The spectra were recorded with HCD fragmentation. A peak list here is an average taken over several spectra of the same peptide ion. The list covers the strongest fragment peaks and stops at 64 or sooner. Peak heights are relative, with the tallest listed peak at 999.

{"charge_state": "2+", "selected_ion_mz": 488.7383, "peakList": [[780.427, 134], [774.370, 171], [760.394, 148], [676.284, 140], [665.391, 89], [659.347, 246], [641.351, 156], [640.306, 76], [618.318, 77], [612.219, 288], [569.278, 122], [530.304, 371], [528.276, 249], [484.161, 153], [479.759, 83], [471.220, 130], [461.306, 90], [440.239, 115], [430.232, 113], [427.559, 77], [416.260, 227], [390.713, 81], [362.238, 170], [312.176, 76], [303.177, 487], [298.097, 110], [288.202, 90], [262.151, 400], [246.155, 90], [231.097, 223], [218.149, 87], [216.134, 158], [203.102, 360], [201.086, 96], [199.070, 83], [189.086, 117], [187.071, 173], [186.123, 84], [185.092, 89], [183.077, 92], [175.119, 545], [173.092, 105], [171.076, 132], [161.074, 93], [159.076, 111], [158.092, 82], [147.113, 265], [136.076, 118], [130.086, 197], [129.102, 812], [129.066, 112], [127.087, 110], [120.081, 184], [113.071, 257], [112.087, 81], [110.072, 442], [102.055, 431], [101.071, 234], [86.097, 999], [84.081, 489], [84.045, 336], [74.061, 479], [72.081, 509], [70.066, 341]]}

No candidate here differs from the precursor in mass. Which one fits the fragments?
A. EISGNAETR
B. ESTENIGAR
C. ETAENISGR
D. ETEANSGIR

B, namely ESTENIGAR. Totals of matched b and y ions: 1 for A, 7 for B, 2 for C and 3 for D.

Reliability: very high, 99%
Marked peaks: 175.119 -> y1 | 246.155 -> y2 | 303.177 -> y3 | 416.260 -> y4 | 530.304 -> y5 | 659.347 -> y6 | 760.394 -> y7 | 158.092 -> y1-NH3 | 199.070 -> b2-H2O | 102.055 -> a1 | 189.086 -> a2 | 74.061 -> T immonium | 84.045 -> E-H2O immonium | 86.097 -> L/I immonium | 112.087 -> R-NH3 immonium